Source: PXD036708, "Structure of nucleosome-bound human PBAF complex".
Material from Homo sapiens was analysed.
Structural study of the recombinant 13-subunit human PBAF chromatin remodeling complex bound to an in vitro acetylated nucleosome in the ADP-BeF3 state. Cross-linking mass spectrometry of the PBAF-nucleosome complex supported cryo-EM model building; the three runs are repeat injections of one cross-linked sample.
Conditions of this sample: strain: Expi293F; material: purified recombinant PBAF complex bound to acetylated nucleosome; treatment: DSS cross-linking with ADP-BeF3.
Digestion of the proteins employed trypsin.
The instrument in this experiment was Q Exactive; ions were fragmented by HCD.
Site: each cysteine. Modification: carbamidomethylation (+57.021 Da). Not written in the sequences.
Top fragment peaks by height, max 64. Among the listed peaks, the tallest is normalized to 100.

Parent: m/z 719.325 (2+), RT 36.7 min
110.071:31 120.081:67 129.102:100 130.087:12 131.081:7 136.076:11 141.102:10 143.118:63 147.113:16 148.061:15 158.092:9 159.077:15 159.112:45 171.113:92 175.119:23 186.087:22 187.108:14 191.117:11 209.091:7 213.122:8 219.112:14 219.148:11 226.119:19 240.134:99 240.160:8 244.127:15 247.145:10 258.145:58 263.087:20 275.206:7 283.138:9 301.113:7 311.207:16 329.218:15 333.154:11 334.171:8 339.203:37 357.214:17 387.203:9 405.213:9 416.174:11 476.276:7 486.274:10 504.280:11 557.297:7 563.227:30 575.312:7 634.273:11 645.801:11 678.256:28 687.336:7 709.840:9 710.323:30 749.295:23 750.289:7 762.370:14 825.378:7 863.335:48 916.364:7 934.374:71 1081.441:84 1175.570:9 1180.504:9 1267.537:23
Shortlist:
1) VASVFANADKGDDE	confident
PTMs: none; Theoretical neutral mass: 1436.6420 Da; Matched intensity: 76%; Backbone bonds with an ion: 10 of 13; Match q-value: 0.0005; Taxon: Homo sapiens; Neutral mass: 1436.635 Da; Stretches of unproven order: V1-A2, K10-D12
Peak labels: Imm-F (120.081); int(AS-CO) (131.081); a2 (143.118); y1 (148.061); int(AN-CO) (158.092); int(AS) (159.077); int(SV-CO) (159.112); b2 (171.113); int(AN) (186.087); int(SV) (187.108); int(FA-CO) (191.117); int(FA) (219.112); int(VF-CO) (219.148); b3-H2O (240.134); int(DK) (244.127); int(VF) (247.145); b3 (258.145); y2 (263.087); int(NAD) (301.113); a4 (329.218); int(FAN) (333.154); b4-H2O (339.203); b4 (357.214); int(ASVF) (405.213); int(DKGD) (416.174); b5-H2O (486.274); b5 (504.280); y5 (563.227); b6 (575.312); y12^2 (634.273); b13^2 (645.801); y6 (678.256); precursor-H2O^2 (710.323); y7 (749.295); y8 (863.335); y9-H2O (916.364); y9 (934.374); y10 (1081.441); b12 (1175.570); y11 (1180.504); y12 (1267.537)